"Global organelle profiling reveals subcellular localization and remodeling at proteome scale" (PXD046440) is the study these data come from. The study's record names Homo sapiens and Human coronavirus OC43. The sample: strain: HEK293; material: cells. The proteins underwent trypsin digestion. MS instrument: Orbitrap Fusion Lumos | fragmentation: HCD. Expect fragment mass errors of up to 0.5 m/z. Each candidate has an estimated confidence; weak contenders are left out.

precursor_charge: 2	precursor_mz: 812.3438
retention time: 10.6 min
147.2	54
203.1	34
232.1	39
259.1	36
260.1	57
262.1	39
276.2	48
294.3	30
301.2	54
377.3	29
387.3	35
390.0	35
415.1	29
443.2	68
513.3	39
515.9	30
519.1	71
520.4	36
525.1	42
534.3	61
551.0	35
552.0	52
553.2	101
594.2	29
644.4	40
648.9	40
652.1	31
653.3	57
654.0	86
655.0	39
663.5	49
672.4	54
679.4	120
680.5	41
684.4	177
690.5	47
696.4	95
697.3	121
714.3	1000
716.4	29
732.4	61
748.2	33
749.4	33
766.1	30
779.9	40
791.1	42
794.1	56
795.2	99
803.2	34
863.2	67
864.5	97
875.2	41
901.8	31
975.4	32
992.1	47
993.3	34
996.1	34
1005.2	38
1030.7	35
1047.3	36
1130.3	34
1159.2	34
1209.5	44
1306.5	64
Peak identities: 147.2 (y1); 276.2 (y2); 534.3 (y4); 663.5 (y5); 203.1 (b2)
Putative peptide: SDLNM[Oxidation]QQQEEEEK
Confidence in the match: 90%
Modifications: oxidation on M5
Calculated monoisotopic mass: 1622.6730 Da
Precursor mass error: +0.0 ppm
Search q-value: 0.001
Source protein: Bridge-like lipid transfer protein family member 2 (BLTP2, Q14667)
Residues whose order the peaks leave open: S1-D2, L3-Q8